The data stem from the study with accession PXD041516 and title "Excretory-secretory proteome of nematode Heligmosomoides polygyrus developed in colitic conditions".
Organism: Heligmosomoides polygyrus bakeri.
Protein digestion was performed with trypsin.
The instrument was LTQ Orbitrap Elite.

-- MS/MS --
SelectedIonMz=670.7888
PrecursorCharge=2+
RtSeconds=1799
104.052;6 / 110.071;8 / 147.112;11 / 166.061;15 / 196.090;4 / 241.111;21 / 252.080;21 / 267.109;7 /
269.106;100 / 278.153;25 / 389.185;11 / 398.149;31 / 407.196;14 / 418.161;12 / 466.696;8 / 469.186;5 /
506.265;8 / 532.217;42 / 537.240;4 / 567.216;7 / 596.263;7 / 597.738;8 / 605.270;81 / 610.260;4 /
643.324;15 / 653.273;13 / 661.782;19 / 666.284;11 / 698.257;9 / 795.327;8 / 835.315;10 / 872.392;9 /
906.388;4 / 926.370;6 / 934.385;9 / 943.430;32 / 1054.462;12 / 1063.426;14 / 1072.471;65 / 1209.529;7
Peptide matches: {"MHEANDHVEMK": "very strong"}
Modifications: none
Theoretical neutral mass: 1339.5649 Da
Matched intensity: 86%
Organism: Heligmosomoides polygyrus
Precursor neutral mass: 1339.563 Da
Peak assignments: imm(M) (104.052), imm(H) (110.071), y1 (147.112), a2 (241.111), internal HE (267.109), b2 (269.106), y2 (278.153), y3-H2O (389.185), b3 (398.149), y3 (407.196), b7++ (418.161), b4 (469.186), y4 (506.265), b9++ (532.217), y10-H2O++ (596.263), b10++ (597.738), y10++ (605.270), y5 (643.324), precursor-H2O++ (661.782), b6 (698.257), b7 (835.315), y7 (872.392), a8 (906.388), b8 (934.385), y8 (943.430), y9-H2O (1054.462), b9 (1063.426), y9 (1072.471), y10 (1209.529)